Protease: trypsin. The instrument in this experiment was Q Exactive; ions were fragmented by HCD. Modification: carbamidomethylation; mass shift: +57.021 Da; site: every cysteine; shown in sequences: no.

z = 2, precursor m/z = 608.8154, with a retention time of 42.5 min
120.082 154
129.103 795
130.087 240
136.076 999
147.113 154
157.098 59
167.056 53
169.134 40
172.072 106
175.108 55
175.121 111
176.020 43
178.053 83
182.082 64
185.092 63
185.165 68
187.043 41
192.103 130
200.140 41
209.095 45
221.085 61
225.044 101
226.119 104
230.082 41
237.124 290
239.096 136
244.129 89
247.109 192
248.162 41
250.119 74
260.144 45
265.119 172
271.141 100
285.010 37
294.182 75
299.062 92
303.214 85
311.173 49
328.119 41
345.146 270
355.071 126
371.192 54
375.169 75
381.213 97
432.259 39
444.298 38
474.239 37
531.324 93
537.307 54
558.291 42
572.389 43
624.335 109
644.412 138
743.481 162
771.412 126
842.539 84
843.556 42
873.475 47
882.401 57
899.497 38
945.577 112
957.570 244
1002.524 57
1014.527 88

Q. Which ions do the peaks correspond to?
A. 147.113 y1 +K, 294.182 y2 +F, 381.213 y3 +S, 537.307 y5 +GV, 624.335 y6 +S, 771.412 y7 +F, 899.497 y8 +K, 1014.527 y9 +D, 558.291 y10++ +T, 129.103 y1-H2O, 130.087 y1-NH3, 185.092 b2-H2O, 175.108 a2, 120.082 imm F

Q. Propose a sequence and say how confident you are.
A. TTDKFSGVSFK
Probability correct: 0.99

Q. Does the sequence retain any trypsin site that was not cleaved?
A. Count: 1. Location: after K4.

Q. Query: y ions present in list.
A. y1, y2, y3, y5, y6, y7, y8, y9 and y10.